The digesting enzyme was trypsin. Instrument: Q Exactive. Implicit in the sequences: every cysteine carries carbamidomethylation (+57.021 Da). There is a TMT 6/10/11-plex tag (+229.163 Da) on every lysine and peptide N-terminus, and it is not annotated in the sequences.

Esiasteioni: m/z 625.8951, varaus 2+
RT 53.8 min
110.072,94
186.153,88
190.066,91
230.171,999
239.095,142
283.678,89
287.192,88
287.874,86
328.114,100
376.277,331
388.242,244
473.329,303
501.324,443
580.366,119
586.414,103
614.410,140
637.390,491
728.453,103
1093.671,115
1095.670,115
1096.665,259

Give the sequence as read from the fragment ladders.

For precursor m/z 625.8951 and charge 2+: neutral mass 1249.776 Da.

y ions, from the C-terminus, starting at water plus a proton (19.018):
y1 376.277: +357.259 = K(+229.16)
y3 580.366: +204.089 = a gap (could be F + G, in either order)
y4 637.390: +57.024 = G
Remainder from the last y ion to MH+: 613.39 = a gap of unknown composition

Starting from a proton (1.007), the b series reads from the N-terminus:
b1 287.192: +286.185 = G with the terminal +229.16
b2 388.242: +101.050 = T
b3 501.324: +113.082 = L/I
b4 614.410: +113.086 = L/I
b 728.453: +114.043 = a gap consistent with N, or G + G
The last b ion falls 504.32 short of MH+ minus water, which corresponds to a gap (could be F + K(+229.16), in either order)

Between the cleavages of b 728.453 and y 580.366, by the precursor mass: 57.03 = G
Between the cleavages of b 728.453 and y 376.277, by the precursor mass: 147.06 = F

Spectrum assigned to GTLLGGFK (calc. 1249.780 Da). These steps cannot tell L from I.

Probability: 0.99
Assigned peaks:
| m/z | ion |
|---|---|
| 230.17 | whole tag |
| 637.39 | y4 |
| 501.32 | b3 |
| 376.28 | y1 |
| 473.33 | a3 |
| 388.24 | b2 |
| 614.41 | b4 |
| 580.37 | y3 |
| 728.45 | b6 |
| 586.41 | a4 |
| 287.19 | b1 |